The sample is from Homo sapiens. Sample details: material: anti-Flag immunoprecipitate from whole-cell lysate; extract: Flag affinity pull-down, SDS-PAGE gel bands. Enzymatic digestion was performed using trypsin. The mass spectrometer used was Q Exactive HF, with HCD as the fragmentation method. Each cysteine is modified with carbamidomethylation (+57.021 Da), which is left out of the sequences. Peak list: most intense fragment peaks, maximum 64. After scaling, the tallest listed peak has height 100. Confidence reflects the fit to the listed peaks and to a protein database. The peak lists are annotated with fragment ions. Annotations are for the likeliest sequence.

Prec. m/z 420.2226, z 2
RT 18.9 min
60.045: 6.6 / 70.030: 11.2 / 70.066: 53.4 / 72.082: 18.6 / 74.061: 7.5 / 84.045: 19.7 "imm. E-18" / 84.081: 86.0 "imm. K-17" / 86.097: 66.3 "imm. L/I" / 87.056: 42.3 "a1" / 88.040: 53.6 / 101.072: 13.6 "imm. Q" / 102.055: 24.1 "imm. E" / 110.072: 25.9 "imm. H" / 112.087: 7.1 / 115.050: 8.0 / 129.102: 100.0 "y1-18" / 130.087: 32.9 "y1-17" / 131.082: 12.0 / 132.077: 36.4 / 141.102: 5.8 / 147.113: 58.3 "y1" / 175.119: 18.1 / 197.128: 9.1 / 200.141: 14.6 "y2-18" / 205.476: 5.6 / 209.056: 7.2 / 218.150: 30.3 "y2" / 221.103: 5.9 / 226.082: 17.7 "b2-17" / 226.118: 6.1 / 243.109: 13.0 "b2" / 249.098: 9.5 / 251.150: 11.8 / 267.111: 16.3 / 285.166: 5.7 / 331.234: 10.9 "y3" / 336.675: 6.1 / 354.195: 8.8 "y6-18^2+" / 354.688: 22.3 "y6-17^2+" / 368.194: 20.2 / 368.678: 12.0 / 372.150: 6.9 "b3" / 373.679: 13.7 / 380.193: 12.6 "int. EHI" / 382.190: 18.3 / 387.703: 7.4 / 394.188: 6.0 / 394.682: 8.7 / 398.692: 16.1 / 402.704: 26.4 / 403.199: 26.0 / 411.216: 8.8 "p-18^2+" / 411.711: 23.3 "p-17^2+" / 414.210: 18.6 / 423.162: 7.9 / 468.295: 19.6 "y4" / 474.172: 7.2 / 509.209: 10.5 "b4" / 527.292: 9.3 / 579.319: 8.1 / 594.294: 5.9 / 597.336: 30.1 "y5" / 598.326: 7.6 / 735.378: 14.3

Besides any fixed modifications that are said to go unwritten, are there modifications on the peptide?
No, none to report.

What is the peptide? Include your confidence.
NQEHIAK
Confidence: 99%

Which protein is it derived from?
Inositol 1,4,5-trisphosphate-gated calcium channel ITPR3 (ITPR3, Q14573), residues 570 to 576.

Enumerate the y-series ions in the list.
y1, y2, y3, y4 and y5.

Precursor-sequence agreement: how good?
With a calculated m/z of 420.2221, the error comes to +1.1 ppm.